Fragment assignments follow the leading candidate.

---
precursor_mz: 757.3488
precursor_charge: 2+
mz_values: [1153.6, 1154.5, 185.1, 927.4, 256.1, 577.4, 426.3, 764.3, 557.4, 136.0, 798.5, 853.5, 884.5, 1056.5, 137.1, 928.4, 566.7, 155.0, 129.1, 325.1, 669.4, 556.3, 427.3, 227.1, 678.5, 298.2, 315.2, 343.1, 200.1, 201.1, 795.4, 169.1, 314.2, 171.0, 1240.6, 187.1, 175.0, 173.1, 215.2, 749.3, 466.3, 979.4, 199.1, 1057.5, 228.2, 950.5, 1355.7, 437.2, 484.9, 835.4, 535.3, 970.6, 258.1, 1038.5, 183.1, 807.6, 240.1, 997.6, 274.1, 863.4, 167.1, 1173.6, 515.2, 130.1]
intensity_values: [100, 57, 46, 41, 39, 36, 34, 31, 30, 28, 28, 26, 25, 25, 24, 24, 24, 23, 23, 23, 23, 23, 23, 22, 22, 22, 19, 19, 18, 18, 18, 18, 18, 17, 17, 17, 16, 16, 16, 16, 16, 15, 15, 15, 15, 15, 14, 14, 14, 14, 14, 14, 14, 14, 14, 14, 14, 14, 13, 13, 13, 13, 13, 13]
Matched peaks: 155.0 b2-H2O, 167.1 y1-H2O, 173.1 b2, 185.1 y1, 256.1 b3-H2O, 274.1 b3, 314.2 y2, 343.1 b4-H2O, 427.3 y3, 556.3 y4, 577.4 y9++, 669.4 y5, 798.5 y6, 927.4 y7, 928.4 y7 isotope, 1038.5 y8-H2O, 1056.5 y8, 1057.5 y8 isotope, 1153.6 y9, 1154.5 y9 isotope, 1240.6 y10
Suggested sequence: DGTSPEEEIEIER[Label:13C(6)15N(4)]
Certainty: 99%
Also possible: none
Modifications: a heavy SILAC label on R13; Formula: C55[13C]6H98N12[15N]4O28; Calculated monoisotopic mass: 1512.6819 Da; Precursor error: +0.7 ppm; Backbone bonds with an ion: 11 of 12; From protein: ESF1 homolog (ESF1, Q9H501); Location: 691-703; Residues whose order the peaks leave open: D1-G2

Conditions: The sample derives from Homo sapiens. MS instrument: Orbitrap Fusion. Fragment m/z values are accurate only to about 0.5.